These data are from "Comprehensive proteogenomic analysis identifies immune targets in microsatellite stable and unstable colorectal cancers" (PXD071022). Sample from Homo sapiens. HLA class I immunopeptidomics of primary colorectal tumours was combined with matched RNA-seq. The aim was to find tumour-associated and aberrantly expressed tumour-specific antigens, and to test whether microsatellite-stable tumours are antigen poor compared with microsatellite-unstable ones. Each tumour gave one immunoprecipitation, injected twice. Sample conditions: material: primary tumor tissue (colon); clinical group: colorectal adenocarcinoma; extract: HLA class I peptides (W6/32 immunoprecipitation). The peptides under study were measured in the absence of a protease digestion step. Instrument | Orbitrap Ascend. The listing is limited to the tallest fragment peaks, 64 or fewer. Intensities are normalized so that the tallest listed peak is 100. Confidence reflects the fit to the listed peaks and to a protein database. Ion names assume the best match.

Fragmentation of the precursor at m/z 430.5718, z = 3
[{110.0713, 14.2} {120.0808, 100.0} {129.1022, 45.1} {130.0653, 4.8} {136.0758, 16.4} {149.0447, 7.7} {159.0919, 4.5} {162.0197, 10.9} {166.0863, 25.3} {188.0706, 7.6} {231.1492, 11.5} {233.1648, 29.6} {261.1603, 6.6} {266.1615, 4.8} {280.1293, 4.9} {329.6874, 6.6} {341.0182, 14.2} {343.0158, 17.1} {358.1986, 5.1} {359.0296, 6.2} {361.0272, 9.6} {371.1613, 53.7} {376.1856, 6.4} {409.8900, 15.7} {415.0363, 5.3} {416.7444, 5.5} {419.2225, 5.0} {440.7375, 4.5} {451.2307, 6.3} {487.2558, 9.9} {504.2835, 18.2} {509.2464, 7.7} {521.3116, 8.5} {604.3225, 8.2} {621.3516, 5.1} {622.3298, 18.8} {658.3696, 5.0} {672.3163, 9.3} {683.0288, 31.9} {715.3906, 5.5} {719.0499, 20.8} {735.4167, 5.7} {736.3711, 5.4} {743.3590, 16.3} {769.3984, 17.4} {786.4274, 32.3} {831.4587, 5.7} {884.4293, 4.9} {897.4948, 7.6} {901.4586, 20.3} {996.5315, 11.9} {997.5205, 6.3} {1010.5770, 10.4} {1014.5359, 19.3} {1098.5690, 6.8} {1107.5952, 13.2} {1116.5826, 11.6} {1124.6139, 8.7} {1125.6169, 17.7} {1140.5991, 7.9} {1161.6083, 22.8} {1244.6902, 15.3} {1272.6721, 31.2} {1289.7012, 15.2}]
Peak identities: 166.0863 (y1 +F) | 280.1293 (y2 +N) | 521.3116 (y4 +KL) | 261.1603 (y4 2+) | 658.3696 (y5 +H) | 329.6874 (y5 2+) | 715.3906 (y6 +G) | 358.1986 (y6 2+) | 786.4274 (y7 +A) | 901.4586 (y8 +D) | 451.2307 (y8 2+) | 1014.5359 (y9 +L) | 1161.6083 (y10 +F) | 504.2835 (b4) | 769.3984 (b7 +AGH) | 897.4948 (b8 +K) | 1010.5770 (b9 +L) | 1124.6139 (b10 +N) | 376.1856 (y3-NH3) | 884.4293 (y8-NH3) | 996.5315 (y9-H2O) | 997.5205 (y9-NH3) | 487.2558 (b4-NH3) | 440.7375 (b8-NH3 2+) | 1107.5952 (b10-NH3) | 1289.7012 (parent) | 266.1615 (internal-HK) | 110.0713 (imm H) | 120.0808 (imm F)
Leading candidate: KFLDAGHKLNF (firm)
Modifications: none | Explained intensity: 46% | Taxon: Homo sapiens | Residues whose order the peaks leave open: none